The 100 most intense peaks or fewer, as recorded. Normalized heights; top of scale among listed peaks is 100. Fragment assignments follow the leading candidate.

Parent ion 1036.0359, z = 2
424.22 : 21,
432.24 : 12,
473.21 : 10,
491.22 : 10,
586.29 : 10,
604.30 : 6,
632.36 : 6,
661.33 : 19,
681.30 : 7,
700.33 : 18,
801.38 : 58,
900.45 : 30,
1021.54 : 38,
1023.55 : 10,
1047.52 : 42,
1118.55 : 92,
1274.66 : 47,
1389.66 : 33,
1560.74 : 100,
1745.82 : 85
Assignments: 424.22: y3 +YNK | 700.33: y5 +FE | 801.38: y6 +T | 900.45: y7 +V | 1047.52: y8 +F | 1118.55: y9 +A | 1274.66: y11 +GV | 1389.66: y12 +D | 1560.74: y14 +GN | 1745.82: y16 +GQ
Peptide call: ILVGQGNDGVAFVTFEYNK, 99%
Modified residues: none
Molecular formula: C95H143N23O29
Bond coverage: 10 of 18
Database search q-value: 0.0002
Measured neutral mass: 2070.057 Da
Order taken from the database: I1-V3, G4-Q5, G6-N7, G9-V10, F15-E16, Y17-K19

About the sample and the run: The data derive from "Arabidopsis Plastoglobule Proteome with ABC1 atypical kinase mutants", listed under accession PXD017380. The sample originates from Arabidopsis thaliana. Recorded for this sample: strain: Col-0; time: 2.5 weeks growth; medium: soil, 16 hour photoperiod. Proteins were proteolysed with trypsin. The instrument used was Q Exactive.